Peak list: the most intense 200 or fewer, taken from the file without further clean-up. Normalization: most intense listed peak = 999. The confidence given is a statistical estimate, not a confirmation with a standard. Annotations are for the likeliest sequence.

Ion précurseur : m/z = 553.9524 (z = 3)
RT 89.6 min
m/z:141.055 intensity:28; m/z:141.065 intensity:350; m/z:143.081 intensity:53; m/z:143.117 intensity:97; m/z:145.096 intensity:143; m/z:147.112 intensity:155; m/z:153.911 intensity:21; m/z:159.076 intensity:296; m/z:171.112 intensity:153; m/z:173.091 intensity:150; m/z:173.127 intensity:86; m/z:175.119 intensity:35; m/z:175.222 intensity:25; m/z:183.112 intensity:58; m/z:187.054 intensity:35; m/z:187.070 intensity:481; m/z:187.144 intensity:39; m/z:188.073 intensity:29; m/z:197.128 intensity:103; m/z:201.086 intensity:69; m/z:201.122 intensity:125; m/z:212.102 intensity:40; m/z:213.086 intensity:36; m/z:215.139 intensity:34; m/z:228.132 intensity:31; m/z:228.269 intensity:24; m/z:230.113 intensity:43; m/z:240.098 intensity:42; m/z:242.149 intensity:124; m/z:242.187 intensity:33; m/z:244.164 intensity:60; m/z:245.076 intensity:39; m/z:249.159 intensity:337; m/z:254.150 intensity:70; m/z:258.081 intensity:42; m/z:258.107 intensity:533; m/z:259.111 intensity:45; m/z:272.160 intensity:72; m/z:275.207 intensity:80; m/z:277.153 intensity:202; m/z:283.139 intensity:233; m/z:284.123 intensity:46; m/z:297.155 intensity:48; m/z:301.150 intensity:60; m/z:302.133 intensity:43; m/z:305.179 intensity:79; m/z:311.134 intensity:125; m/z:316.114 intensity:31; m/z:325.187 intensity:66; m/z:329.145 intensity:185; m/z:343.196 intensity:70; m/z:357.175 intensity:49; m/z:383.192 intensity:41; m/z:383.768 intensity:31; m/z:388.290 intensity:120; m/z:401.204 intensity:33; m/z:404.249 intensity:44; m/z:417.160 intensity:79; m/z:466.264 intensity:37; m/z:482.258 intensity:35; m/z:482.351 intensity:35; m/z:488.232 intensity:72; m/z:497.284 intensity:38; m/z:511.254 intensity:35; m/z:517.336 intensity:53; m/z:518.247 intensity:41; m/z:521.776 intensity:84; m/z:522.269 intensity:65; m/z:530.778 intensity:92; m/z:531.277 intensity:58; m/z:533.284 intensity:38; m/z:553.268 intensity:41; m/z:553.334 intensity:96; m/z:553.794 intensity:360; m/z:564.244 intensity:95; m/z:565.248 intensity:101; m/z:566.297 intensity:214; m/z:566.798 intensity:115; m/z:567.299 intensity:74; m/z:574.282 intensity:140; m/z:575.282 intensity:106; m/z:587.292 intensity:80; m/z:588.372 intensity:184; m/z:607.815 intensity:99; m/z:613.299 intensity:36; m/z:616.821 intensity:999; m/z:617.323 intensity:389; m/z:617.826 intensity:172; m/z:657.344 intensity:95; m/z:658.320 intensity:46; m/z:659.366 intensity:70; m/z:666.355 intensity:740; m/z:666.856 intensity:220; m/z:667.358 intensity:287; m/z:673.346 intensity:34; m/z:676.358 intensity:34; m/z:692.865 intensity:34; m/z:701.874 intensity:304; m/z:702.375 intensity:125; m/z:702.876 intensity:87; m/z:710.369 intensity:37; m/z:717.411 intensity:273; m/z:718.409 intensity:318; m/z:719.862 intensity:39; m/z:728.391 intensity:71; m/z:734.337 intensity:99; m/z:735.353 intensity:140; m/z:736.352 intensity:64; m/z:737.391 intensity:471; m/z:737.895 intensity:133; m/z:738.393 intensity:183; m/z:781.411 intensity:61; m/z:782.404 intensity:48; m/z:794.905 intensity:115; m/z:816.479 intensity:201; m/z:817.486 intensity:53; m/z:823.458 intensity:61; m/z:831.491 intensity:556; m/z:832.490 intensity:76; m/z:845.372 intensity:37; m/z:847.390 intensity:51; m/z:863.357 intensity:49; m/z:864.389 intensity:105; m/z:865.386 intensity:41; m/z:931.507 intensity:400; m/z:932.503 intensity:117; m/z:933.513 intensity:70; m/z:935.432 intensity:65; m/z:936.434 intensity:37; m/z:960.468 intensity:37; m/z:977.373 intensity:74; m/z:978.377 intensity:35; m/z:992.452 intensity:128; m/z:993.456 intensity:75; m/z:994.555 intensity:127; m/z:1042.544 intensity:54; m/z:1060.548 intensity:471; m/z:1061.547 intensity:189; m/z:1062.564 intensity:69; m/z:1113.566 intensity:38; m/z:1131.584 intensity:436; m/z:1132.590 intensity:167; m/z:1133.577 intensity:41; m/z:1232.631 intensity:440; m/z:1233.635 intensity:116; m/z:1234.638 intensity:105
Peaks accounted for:
mz,ion
616.821,y11++
666.355,y12++
258.107,b3
187.070,b2
1060.548,y9
737.391,y14++
1232.631,y11
1131.584,y10
931.507,y8
617.323,y11++ M+1
701.874,y13++
159.076,a2
667.358,y12++ M+2
717.411,y6
666.856,y12++ M+1
566.297,y10++
816.479,y7
1061.547,y9 M+1
329.145,b4
588.372,y5
738.393,y14++ M+2
617.826,y11++ M+2
1132.590,y10 M+1
147.112,y1
171.112,int AV
173.091,int TA
145.096,int TA-CO
737.895,y14++ M+1
311.134,b4-H2O
201.122,int VT
702.375,y13++ M+1
242.149,int AAV
388.290,y3
932.503,y8 M+1
1233.635,y11 M+1
566.798,y10++ M+1
794.905,y15++
1234.638,y11 M+2
607.815,y11-H2O++
143.117,int AV-CO
657.344,y12-H2O++
530.778,y9++
702.876,y13++ M+2
173.127,int VT-CO
521.776,y9-H2O++
275.207,y2
417.160,int TAED
567.299,y10++ M+2
272.160,int AVT
728.391,y14-H2O++
933.513,y8 M+2
343.196,int AAVT
254.150,int AVT-H2O
201.086,int AE
522.269,y9-NH3++
301.150,a4
531.277,y9++ M+1
183.112,int VT-H2O
1042.544,y9-H2O
517.336,y4
817.486,y7 M+1
143.081,int AA
357.175,int DAAV
284.123,int TAE-H2O
259.111,b3 M+1
230.113,a3
302.133,int TAE
240.098,b3-H2O
245.076,int ED
1113.566,y10-H2O
511.254,b6-H2O
692.865,y13-H2O++
242.187,int LK
401.204,int VTAE
316.114,int AED
188.073,b2 M+1
Possible sequences:
* ADAAVTAEDVEAELKK, confident, 99%
Formula: C70H118N18O28
Calculated mass: 1658.8363 Da
Mass error: -0.6 ppm
Organism: Enterocloster hominis
Order taken from the database: none
Looks chimeric with: LYLTNVVTGK [z=2] - b2 277.153, y3 305.179, y4 404.249, y7 718.409, y8 831.491, y9 994.555

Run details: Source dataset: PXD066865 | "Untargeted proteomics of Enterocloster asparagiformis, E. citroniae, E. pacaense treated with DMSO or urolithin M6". Conditions of this sample: material: cell lysate; treatment: vehicle (DMSO); time: 4 h. Enzymatic digestion was performed using trypsin. The data come from Orbitrap Fusion.